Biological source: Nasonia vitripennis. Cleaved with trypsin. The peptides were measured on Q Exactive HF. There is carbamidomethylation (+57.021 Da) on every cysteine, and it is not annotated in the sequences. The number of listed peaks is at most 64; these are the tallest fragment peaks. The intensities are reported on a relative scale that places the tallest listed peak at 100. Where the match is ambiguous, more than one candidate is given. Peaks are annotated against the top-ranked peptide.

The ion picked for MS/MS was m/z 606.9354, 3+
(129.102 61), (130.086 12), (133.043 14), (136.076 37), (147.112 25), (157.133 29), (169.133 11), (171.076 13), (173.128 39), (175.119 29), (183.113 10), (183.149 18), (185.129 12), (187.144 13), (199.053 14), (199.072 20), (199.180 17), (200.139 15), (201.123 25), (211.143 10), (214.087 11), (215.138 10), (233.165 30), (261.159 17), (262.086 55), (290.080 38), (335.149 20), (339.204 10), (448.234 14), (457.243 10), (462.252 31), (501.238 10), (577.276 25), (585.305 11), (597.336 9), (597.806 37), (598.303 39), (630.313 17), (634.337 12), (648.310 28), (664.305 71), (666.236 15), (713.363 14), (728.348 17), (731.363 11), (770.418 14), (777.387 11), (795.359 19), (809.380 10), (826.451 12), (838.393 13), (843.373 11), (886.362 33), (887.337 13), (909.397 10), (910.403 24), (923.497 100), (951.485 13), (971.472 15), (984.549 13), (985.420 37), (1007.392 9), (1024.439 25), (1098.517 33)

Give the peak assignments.
175.119 = y1 +R, 448.234 = y3 +CI, 577.276 = y4 +E, 664.305 = y5 +S, 795.359 = y6 +M, 909.397 = y7 +N, 501.238 = b4, 648.310 = b5 +F, 910.403 = b7 +FD, 1024.439 = b8 +N, 1007.392 = y8-NH3, 133.043 = Imm-C(cam)

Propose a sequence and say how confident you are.
ERQSFFDNMSECIR
ID confidence: secure, 99%

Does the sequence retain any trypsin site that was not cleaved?
1 in total, after R2.

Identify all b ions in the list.
b4, b5, b7 and b8.